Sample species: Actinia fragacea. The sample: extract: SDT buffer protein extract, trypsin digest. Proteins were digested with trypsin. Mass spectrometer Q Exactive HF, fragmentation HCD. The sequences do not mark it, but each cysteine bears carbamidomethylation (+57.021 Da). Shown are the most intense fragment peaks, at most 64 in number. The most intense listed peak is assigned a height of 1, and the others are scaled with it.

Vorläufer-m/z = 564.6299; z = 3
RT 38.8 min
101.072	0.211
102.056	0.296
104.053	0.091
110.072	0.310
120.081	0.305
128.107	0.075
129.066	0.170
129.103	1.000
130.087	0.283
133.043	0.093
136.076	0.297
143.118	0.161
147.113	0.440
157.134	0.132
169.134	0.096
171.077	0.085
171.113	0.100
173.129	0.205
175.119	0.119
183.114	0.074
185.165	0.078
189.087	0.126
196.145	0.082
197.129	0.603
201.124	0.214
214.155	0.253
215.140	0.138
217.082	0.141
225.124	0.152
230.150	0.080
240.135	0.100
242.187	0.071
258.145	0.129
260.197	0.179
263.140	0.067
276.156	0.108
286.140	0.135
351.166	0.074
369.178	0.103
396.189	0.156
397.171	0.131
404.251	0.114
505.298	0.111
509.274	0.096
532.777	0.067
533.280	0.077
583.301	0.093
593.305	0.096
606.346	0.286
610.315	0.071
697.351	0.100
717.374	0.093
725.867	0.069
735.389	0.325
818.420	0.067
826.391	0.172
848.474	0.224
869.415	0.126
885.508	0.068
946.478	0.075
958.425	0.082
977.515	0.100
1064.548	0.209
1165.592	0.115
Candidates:
  QIGDLTSELETTKEK - very high
Mods: none | Molecular formula: C71H122N18O29 | Monoisotopic mass: 1690.8625 Da | Matched intensity: 54% | Bond coverage: 12 of 14 | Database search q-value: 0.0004 | Precursor neutral mass: 1690.868 Da
Annotated peaks:
101.072	0.211 [a1+]
102.056	0.296 [imm(E)]
104.053	0.091 [unknown]
110.072	0.310 [unknown]
120.081	0.305 [unknown]
128.107	0.075 [unknown]
129.066	0.170 [unknown]
129.103	1.000 [y1-H2O+]
130.087	0.283 [y1-NH3+]
133.043	0.093 [unknown]
136.076	0.297 [unknown]
143.118	0.161 [unknown]
147.113	0.440 [y1+]
157.134	0.132 [unknown]
169.134	0.096 [unknown]
171.077	0.085 [unknown]
171.113	0.100 [unknown]
173.129	0.205 [unknown]
175.119	0.119 [unknown]
183.114	0.074 [unknown]
185.165	0.078 [unknown]
189.087	0.126 [unknown]
196.145	0.082 [unknown]
197.129	0.603 [unknown]
201.124	0.214 [unknown]
214.155	0.253 [a2+]
215.140	0.138 [unknown]
217.082	0.141 [unknown]
225.124	0.152 [b2-NH3+]
230.150	0.080 [unknown]
240.135	0.100 [unknown]
242.187	0.071 [unknown]
258.145	0.129 [y2-H2O+]
260.197	0.179 [unknown]
263.140	0.067 [unknown]
276.156	0.108 [y2+]
286.140	0.135 [IGD internal]
351.166	0.074 [unknown]
369.178	0.103 [unknown]
396.189	0.156 [b4-H2O+]
397.171	0.131 [b4-NH3+]
404.251	0.114 [y3+]
505.298	0.111 [y4+]
509.274	0.096 [b5-H2O+]
532.777	0.067 [y9++]
533.280	0.077 [y9++ 13C]
583.301	0.093 [y10++]
593.305	0.096 [unknown]
606.346	0.286 [y5+]
610.315	0.071 [b6-H2O+]
697.351	0.100 [y12++]
717.374	0.093 [y6-H2O+]
725.867	0.069 [y13++]
735.389	0.325 [y6+]
818.420	0.067 [unknown]
826.391	0.172 [b8-H2O+]
848.474	0.224 [y7+]
869.415	0.126 [unknown]
885.508	0.068 [unknown]
946.478	0.075 [unknown]
958.425	0.082 [unknown]
977.515	0.100 [y8+]
1064.548	0.209 [y9+]
1165.592	0.115 [y10+]